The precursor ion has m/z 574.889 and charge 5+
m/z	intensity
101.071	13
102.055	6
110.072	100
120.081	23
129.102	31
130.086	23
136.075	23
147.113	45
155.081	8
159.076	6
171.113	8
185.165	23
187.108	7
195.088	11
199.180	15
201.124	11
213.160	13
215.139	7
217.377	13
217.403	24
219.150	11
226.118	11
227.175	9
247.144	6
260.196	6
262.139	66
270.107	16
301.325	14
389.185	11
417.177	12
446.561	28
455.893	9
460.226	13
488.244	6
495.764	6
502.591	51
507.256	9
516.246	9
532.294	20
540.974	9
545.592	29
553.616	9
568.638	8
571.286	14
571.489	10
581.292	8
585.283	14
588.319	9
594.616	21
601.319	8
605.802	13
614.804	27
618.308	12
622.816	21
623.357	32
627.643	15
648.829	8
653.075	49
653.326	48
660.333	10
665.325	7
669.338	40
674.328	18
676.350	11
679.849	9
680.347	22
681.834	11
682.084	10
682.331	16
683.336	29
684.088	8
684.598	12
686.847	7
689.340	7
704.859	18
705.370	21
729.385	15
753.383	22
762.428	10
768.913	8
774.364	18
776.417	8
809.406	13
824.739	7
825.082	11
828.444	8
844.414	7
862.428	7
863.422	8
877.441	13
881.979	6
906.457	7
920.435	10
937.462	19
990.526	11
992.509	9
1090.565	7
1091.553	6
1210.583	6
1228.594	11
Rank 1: HGSFLVRESQSHPGDFVLSVRTGDDK, 99%
PTMs: none; Source protein: Tyrosine-protein phosphatase non-receptor type 11 (Ptpn11, P35235); Protein positions: 132-157; Species: Mus musculus; Observed mass: 2869.409 Da; Order not shown by the fragments: H1-G2, S3-S9, S19-V20, R21-D24
Identified fragments: imm. Q = 101.07; imm. E = 102.06; imm. H = 110.07; imm. F = 120.08; y1-H2O = 129.10; y1-NH3 = 130.09; y1 = 147.11; internal PG = 155.08; internal TG = 159.08; internal LV-CO = 185.17; internal SV = 187.11; b2 = 195.09; internal LS = 201.12; internal LV = 213.16; internal FV-CO = 219.15; internal FV = 247.14; y2 = 262.14; internal PGD = 270.11; internal PGDF = 417.18; b12^3 = 455.89; b13^3 = 488.24; y9^2 = 495.76; y14^3 = 502.59; b9^2 = 507.26; internal PGDFV = 516.25; b15^3 = 545.59; b10^2 = 571.29; p-NH3^5 = 571.49; b16^3 = 594.62; b11-H2O^2 = 605.80; b11^2 = 614.80; b17^3 = 627.64; b18^3 = 665.33; b12-H2O^2 = 674.33; y12^2 = 676.35; b12^2 = 683.34; y13^2 = 704.86; y14^2 = 753.38; y8 = 877.44; y17-H2O^2 = 920.44; y9 = 990.53; b20^2 = 1090.57; b11-H2O = 1210.58; b11 = 1228.59

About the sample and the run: Taxon: Mus musculus. Sample details: strain: C57BL/10J; extract: SDS lysate, MED FASP LysC and trypsin digest. Digestion protease: trypsin. MS/MS on Q Exactive HF, fragmentation by HCD.